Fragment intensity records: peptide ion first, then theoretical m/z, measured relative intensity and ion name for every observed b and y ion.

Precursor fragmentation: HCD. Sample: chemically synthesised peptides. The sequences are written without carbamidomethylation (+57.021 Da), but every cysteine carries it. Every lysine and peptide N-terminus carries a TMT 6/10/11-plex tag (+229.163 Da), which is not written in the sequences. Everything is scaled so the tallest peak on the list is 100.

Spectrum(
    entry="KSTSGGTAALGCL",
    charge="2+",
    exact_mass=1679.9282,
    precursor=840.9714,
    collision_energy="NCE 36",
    msms=[(292.133, 18.0, "y2"), (349.154, 5.0, "y3"), (462.238, 2.0, "y4"), (488.795, 6.0, "b6 2+"), (539.319, 41.0, "b7 2+"), (574.837, 92.0, "b8 2+"), (587.428, 6.0, "b1"), (610.356, 100.0, "b9 2+"), (666.898, 16.0, "b10 2+"), (674.460, 2.0, "b2"), (695.409, 11.0, "b11 2+"), (775.424, 1.0, "b12 2+"), (862.540, 1.0, "b4"), (919.561, 1.0, "b5"), (976.583, 2.0, "b6"), (1077.630, 5.0, "b7"), (1148.668, 8.0, "b8"), (1219.705, 10.0, "b9"), (1332.789, 3.0, "b10"), (1389.810, 2.0, "b11")]
)

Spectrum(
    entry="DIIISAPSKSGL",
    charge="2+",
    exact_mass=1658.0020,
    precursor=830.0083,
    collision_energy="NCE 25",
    msms=[(345.197, 31.0, "b1"), (458.281, 53.0, "b2"), (571.365, 72.0, "b3"), (684.449, 64.0, "b4"), (692.434, 32.0, "b9 2+"), (735.950, 27.0, "b10 2+"), (764.461, 14.0, "b11 2+"), (771.481, 34.0, "b5"), (817.498, 100.0, "y6"), (842.518, 56.0, "b6"), (888.535, 31.0, "y7"), (975.567, 58.0, "y8"), (1088.651, 43.0, "y9"), (1201.735, 26.0, "y10"), (1314.819, 10.0, "y11")]
)

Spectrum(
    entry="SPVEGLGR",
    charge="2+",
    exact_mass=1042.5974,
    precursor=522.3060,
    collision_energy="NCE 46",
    msms=[(175.119, 92.0, "y1"), (232.140, 19.0, "y2"), (266.148, 5.0, "y5 2+"), (317.202, 92.0, "b1"), (345.224, 6.0, "y3"), (364.208, 2.0, "y7 2+"), (402.246, 100.0, "y4"), (414.255, 7.0, "b2"), (513.323, 53.0, "b3"), (531.289, 21.0, "y5"), (630.357, 15.0, "y6"), (642.366, 43.0, "b4"), (699.387, 70.0, "b5"), (727.410, 58.0, "y7"), (812.472, 5.0, "b6")]
)

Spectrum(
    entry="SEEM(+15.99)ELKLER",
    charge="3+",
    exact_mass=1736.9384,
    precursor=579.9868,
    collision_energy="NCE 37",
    msms=[(175.119, 100.0, "y1"), (304.162, 10.0, "y2"), (317.202, 9.0, "b1"), (387.755, 5.0, "y4 2+"), (417.246, 8.0, "y3"), (444.297, 46.0, "y5 2+"), (446.245, 24.0, "b2"), (508.819, 12.0, "y6 2+"), (575.287, 58.0, "b3"), (582.336, 4.0, "y7 2+"), (646.858, 4.0, "y8 2+"), (661.357, 19.0, "b7 2+"), (717.899, 8.0, "b8 2+"), (722.323, 4.0, "b4"), (782.421, 19.0, "b9 2+"), (851.365, 9.0, "b5"), (887.588, 2.0, "y5")]
)

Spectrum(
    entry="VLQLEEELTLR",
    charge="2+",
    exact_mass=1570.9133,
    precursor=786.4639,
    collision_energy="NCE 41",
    msms=[(175.119, 96.0, "y1"), (288.203, 16.0, "y2"), (329.239, 100.0, "b1"), (389.251, 13.0, "y3"), (442.323, 51.0, "b2"), (502.335, 42.0, "y4"), (570.381, 80.0, "b3"), (631.377, 30.0, "y5"), (683.465, 38.0, "b4"), (760.420, 28.0, "y6"), (812.508, 41.0, "b5"), (889.463, 14.0, "y7"), (941.551, 35.0, "b6"), (1002.547, 20.0, "y8"), (1070.593, 36.0, "b7"), (1130.605, 15.0, "y9"), (1183.677, 7.0, "b8"), (1243.689, 39.0, "y10"), (1284.725, 3.0, "b9")]
)

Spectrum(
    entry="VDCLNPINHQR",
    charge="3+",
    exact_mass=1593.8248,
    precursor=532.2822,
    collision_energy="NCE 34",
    msms=[(175.119, 25.0, "y1"), (220.622, 3.0, "y3 2+"), (277.643, 4.0, "y4 2+"), (303.178, 6.0, "y2"), (329.239, 7.0, "b1"), (334.185, 3.0, "y5 2+"), (382.712, 47.0, "y6 2+"), (439.733, 5.0, "y7 2+"), (440.236, 19.0, "y3"), (444.266, 36.0, "b2"), (554.279, 82.0, "y4"), (576.291, 13.0, "y9 2+"), (604.296, 100.0, "b3"), (667.363, 21.0, "y5"), (717.380, 38.0, "b4"), (764.416, 76.0, "y6"), (831.423, 47.0, "b5"), (878.459, 10.0, "y7")]
)

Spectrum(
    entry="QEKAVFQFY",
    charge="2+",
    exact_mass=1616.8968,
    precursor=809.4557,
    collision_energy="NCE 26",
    msms=[(182.081, 2.0, "y1"), (329.150, 5.0, "y2"), (358.229, 4.0, "b1"), (457.208, 2.0, "y3"), (458.287, 6.0, "b4 2+"), (487.271, 4.0, "b2"), (507.821, 24.0, "b5 2+"), (581.355, 26.0, "b6 2+"), (604.277, 2.0, "y4"), (645.385, 100.0, "b7 2+"), (718.919, 82.0, "b8 2+"), (844.529, 2.0, "b3"), (915.566, 4.0, "b4"), (1014.635, 11.0, "b5"), (1131.640, 4.0, "y7"), (1161.703, 8.0, "b6"), (1260.683, 3.0, "y8"), (1289.762, 3.0, "b7")]
)

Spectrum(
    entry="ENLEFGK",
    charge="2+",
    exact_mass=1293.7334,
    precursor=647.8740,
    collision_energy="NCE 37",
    msms=[(359.213, 92.0, "b1"), (376.276, 29.0, "y1"), (433.297, 80.0, "y2"), (473.256, 86.0, "b2"), (580.366, 100.0, "y3"), (586.340, 53.0, "b3"), (709.408, 57.0, "y4"), (715.382, 96.0, "b4"), (822.492, 22.0, "y5"), (862.451, 26.0, "b5"), (919.472, 18.0, "b6"), (936.535, 36.0, "y6")]
)